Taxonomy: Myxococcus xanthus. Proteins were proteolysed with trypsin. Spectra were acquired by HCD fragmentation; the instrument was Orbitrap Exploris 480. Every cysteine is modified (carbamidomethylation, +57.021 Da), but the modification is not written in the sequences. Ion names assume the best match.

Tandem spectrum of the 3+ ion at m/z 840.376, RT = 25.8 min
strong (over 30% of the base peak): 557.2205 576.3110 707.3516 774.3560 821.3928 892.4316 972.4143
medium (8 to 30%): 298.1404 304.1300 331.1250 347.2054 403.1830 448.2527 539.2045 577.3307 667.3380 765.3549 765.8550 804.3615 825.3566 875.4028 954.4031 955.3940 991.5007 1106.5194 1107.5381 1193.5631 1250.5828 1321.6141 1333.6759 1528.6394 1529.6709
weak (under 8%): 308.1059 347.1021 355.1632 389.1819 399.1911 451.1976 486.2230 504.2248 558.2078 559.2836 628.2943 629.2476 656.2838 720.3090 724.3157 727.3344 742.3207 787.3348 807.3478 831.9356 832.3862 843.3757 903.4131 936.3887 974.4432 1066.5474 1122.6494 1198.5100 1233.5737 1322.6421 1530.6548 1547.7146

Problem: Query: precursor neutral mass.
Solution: The calculation (m/z − 1.00728) × 3 returns 2518.106 Da.

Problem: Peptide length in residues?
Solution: The peptide is 23 residues long.

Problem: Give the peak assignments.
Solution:
* 298.1404 = PEA internal
* 304.1300 = b3-H2O
* 308.1059 = FC internal
* 331.1250 = AGSD internal
* 347.2054 = y3
* 355.1632 = PEAG internal
* 448.2527 = y4
* 451.1976 = b4-H2O
* 557.2205 = PEAGSD internal
* 559.2836 = y5-NH3
* 576.3110 = y5
* 629.2476 = b5
* 707.3516 = y6
* 724.3157 = b6-H2O
* 742.3207 = b6
* 765.3549 = y15-H2O^2+
* 765.8550 = y15-NH3^2+
* 774.3560 = y15^2+
* 804.3615 = y7-NH3
* 821.3928 = y7
* 825.3566 = b7-H2O
* 843.3757 = b7
* 875.4028 = y8-NH3
* 892.4316 = y8
* 954.4031 = b8-H2O
* 972.4143 = b8
* 991.5007 = y9
* 1106.5194 = y10
* 1193.5631 = y11
* 1198.5100 = b10
* 1233.5737 = y12-NH3
* 1250.5828 = y12
* 1321.6141 = y13
* 1528.6394 = b14
* 1547.7146 = y15

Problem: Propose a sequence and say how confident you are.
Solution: FSSFCLTEPEAGSDVANMQTTAR, 99%